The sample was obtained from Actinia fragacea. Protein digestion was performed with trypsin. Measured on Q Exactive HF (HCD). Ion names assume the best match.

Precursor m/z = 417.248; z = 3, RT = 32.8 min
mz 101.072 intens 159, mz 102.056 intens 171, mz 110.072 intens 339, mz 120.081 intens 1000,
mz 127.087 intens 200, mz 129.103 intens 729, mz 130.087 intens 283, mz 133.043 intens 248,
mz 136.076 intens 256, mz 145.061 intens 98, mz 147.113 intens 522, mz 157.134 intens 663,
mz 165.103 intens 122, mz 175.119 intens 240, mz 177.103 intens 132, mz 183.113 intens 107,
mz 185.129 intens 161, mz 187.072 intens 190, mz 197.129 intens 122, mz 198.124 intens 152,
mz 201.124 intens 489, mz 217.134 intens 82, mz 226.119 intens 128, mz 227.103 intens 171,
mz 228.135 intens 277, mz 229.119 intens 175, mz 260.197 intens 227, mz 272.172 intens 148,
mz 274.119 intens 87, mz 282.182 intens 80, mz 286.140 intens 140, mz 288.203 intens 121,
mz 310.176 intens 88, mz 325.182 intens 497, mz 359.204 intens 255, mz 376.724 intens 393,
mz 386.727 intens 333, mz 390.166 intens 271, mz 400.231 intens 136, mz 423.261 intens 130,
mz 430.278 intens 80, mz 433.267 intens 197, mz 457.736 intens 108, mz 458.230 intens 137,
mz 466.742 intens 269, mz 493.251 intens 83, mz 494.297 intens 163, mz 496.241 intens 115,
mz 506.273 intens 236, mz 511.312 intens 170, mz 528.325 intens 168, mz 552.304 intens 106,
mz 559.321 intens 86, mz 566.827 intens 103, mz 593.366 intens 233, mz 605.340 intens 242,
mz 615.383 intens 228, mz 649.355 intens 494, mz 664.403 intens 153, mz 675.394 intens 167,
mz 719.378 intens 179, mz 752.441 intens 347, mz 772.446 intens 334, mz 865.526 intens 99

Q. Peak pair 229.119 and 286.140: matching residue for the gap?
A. With a residue mass of 57.021, glycine (G) matches the gap of 57.021.

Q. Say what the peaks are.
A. 147.113 is y1 +K; 260.197 is y2 +L; 615.383 is y5 +NLQ; 752.441 is y6 +H; 376.724 is y6^2; 865.526 is y7 +I; 433.267 is y7^2; 511.312 is y9^2 +GV; 229.119 is b2 +VE; 286.140 is b3 +G; 129.103 is y1-H2O; 130.087 is y1-NH3; 566.827 is y10-H2O^2; 201.124 is a2; 493.251 is internal-HNLQ; 101.072 is imm(Q); 102.056 is imm(E); 110.072 is imm(H)

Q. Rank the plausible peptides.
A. VEGVIHNLQLK
Match probability: 0.99